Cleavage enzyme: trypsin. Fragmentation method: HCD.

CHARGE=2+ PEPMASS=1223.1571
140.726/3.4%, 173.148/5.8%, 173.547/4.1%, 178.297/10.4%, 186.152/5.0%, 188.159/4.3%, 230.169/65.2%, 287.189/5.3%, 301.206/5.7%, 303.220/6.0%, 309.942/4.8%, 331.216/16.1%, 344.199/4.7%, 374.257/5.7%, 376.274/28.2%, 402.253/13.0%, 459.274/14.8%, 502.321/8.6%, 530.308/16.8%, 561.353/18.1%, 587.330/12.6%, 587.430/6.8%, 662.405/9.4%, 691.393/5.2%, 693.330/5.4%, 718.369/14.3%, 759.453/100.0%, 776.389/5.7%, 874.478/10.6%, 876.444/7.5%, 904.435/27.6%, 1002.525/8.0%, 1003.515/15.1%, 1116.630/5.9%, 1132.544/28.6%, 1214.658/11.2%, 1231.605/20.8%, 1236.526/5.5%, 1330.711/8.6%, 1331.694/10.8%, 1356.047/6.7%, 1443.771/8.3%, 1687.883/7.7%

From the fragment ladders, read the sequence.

With m/z 1223.1571 and charge 2+, the precursor has a neutral mass of 2444.300 Da.

y ions read from the C-terminal end; the starting point is water plus a proton (19.018):
y1 376.274: +357.256 = K(+229.16)
y3 561.353: +185.079 = a gap that fits A + N, or G + Q (order open)
y4 662.405: +101.052 = T
y5 759.453: +97.048 = P
y6 874.478: +115.025 = D
y7 1002.525: +128.047 = Q
Step from the final y ion to the whole peptide (MH+): 1442.78 = an unassigned stretch

b series, N-terminal end first, starting from the mass of a proton (1.007):
b1 331.216: +330.209 = T with the terminal +229.16
b2 402.253: +71.037 = A
b3 459.274: +57.021 = G
b4 530.308: +71.034 = A
b5 587.330: +57.022 = G
b6 718.369: +131.039 = M
b ion 904.435: +186.066 = a gap that fits W, or A + D, or E + G (order open)
b ion 1003.515: +99.080 = V
b ion 1132.544: +129.029 = E
b ion 1231.605: +99.061 = V
b ion 1443.771: +212.166 = a gap that fits L/I + V (order open)

Putting the steps together: [+229.1629]-TAGAGM{186.066}VEV{212.166}QDPT{185.079}K[+229.1629]. This is not a full sequence.

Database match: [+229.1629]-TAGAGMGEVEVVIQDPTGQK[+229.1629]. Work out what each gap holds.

GE accounts for the 186.066 gap (calc. 186.064).
VI accounts for the 212.166 gap (calc. 212.152).
GQ accounts for the 185.079 gap (calc. 185.080).
Peptide mass: 2444.299 Da (calculated).

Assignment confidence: 99%
Ions assigned: 376.274 y1 +K[+229.1629] | 561.353 y3 +GQ | 662.405 y4 +T | 759.453 y5 +P | 874.478 y6 +D | 1002.525 y7 +Q | 331.216 b1 +[+229.1629]-T | 402.253 b2 +A | 459.274 b3 +G | 530.308 b4 +A | 587.330 b5 +G | 718.369 b6 +M | 904.435 b8 +GE | 1003.515 b9 +V | 1132.544 b10 +E | 1231.605 b11 +V | 1443.771 b13 +VI | 303.220 a1 | 374.257 a2 | 876.444 a8 | 230.169 tag ion